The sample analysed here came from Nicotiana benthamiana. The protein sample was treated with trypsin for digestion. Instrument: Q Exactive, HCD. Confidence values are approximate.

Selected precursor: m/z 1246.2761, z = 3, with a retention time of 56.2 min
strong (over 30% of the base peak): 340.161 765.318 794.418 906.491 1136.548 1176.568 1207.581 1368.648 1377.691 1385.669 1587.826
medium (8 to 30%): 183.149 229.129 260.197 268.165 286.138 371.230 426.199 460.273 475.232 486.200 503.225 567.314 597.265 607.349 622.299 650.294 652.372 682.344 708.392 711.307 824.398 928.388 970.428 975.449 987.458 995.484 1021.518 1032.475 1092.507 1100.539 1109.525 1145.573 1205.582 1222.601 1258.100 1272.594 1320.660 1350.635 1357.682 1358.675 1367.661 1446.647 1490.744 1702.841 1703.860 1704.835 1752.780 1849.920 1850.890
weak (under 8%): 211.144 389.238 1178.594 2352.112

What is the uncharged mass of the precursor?
3735.806 Da = 3 × (m/z − 1.00728).

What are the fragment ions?
y2 +LK (260.197) | y3 +E (389.238) | y4 +A (460.273) | y5 +F (607.349) | y6 +T (708.392) | y8 +PT (906.491) | y9 +D (1021.518) | y10 +D (1136.548) | y11 +A (1207.581) | y12 +L (1320.660) | y13 +G (1377.691) | y15 +PL (1587.826) | y15^2 (794.418) | y16 +D (1702.841) | y17 +F (1849.920) | y22 (2352.112) | y22^2 (1176.568) | y23^2 +Y (1258.100) | b3 +IN[+0.9840]G (286.138) | b7 (652.372) | b11 (995.484) | b12 +N (1109.525) | b13 +L (1222.601) | b14 +Y (1385.669) | y3-18 (371.230) | b12-17 (1092.507) | b13-17 (1205.582) | b14-18 (1367.661) | b14-17 (1368.648) | int(LP-28) (183.149) | int(LP) (211.144) | int(GLP) (268.165) | int(PGGQ) (340.161) | int(PGVGD) (426.199) | int(PGGQY) (503.225) | int(PLGLAD) (567.314) | int(PGGQYF) (650.294)

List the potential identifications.
IN[+0.9840]GLPGVGDGNNLYPGGQYFDPLGLADDPTTFAELK, probability 95%

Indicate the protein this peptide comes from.
Chlorophyll a-b binding protein, chloroplastic (LOC104223513, A0A1U7WF45, Nicotiana sylvestris), residues 172 to 207.

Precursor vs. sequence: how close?
The calculated m/z is 1246.2721, so the error is +3.2 ppm.